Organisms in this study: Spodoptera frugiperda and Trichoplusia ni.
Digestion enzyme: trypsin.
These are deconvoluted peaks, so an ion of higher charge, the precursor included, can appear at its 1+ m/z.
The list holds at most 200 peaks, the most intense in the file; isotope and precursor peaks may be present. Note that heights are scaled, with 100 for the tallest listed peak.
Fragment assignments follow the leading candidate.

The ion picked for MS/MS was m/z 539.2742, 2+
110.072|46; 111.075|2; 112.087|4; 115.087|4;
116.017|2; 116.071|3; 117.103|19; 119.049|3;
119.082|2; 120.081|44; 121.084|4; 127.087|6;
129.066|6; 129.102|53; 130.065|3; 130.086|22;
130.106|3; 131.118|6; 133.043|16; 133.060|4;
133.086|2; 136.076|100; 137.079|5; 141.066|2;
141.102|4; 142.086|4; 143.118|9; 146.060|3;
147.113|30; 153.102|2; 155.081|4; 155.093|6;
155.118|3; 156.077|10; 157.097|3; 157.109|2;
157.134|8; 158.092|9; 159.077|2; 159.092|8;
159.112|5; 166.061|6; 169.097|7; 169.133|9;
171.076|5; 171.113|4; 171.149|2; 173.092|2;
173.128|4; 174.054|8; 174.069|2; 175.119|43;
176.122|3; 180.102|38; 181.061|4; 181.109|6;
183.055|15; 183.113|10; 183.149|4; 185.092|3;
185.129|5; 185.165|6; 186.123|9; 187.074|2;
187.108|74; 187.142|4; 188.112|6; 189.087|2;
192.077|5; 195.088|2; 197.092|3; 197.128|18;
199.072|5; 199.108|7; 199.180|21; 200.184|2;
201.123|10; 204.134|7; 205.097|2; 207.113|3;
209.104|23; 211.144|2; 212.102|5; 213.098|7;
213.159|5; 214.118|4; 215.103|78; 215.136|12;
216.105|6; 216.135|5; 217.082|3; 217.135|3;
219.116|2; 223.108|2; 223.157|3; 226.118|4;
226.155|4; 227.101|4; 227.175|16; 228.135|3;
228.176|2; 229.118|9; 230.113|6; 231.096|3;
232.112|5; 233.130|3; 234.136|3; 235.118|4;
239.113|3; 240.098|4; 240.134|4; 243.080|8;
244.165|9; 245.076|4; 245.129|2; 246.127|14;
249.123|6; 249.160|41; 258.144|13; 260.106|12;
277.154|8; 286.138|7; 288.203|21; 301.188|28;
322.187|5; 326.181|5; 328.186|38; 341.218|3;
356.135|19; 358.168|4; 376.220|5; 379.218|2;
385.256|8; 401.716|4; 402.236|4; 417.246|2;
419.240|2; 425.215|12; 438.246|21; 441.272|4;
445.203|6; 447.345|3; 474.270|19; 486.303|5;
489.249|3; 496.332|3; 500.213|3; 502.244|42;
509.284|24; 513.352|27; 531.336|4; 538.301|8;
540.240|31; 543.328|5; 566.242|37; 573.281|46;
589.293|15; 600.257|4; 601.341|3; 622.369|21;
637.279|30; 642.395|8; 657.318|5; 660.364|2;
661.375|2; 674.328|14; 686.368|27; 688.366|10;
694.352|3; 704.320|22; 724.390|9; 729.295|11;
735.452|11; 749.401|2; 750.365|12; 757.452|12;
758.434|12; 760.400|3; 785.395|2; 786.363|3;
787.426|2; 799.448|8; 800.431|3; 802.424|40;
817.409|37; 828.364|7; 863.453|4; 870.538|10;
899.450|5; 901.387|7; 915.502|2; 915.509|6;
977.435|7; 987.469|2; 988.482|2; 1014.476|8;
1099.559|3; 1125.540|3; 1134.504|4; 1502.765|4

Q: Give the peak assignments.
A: 175.119 [y1+ +R], 566.242 [y4+ +PM(ox)M(ox)], 637.279 [y5+ +A], 750.365 [y6+ +L], 863.453 [y7+ +L], 215.103 [b2+ +DV], 328.186 [b3+ +L], 441.272 [b4+ +L], 157.109 [y1-H2O+], 158.092 [y1-NH3+], 502.244 [y4-CH4SO+], 573.281 [y5-CH4SO+], 686.368 [y6-CH4SO+], 799.448 [y7-CH4SO+], 197.092 [b2-H2O+], 187.108 [a2+], 112.087 [imm(R-NH3)], 176.122 [y1+ 13C], 188.112 [a2+ 13C], 216.105 [b2+ 13C]

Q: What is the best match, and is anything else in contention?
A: DVLLAPM(ox)M(ox)R
Certainty: 0.98

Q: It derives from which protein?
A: Glycerol-3-phosphate dehydrogenase [NAD(+)] (LOC118268149, A0A9R0D2Z8, Spodoptera frugiperda), residues 175 to 183; it is shared, with other genes numbering 1.

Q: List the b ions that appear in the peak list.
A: b2, b3 and b4.